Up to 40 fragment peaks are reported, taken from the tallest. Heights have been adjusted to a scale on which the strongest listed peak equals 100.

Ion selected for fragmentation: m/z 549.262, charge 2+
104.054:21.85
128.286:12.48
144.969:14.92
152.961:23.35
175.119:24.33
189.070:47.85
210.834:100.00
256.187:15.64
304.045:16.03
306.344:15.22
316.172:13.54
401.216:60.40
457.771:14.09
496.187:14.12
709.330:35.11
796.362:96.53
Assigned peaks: imm M at 104.054, y1 at 175.119, b2 at 189.070, y3 at 401.216, y6 at 709.330, y7 at 796.362
Sequences that fit:
1. MGLSGNHPER: 99%
Formula: C44H72N16O15S
Calculated mass: 1096.5084 Da
Explained intensity: 54%
Backbone bonds with an ion: 5 of 9
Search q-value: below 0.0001
Organism: Bacillus subtilis

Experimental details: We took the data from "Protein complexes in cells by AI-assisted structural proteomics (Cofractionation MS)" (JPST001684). Sample source (organism): Bacillus subtilis subsp. subtilis str. 168. The study maps protein–protein interactions in Bacillus subtilis by combining in-cell crosslinking MS, co-fractionation MS and AlphaFold-Multimer structure prediction. In this co-fractionation dataset, lysates of cells crosslinked in vivo with DSSO and of untreated cells (three replicates each) were separated by size exclusion chromatography and fractions analysed by label-free LC-MS/MS to compare co-elution profiles. Experimental condition: strain: 168. Digestion of the proteins employed trypsin. Spectra were acquired on Q Exactive.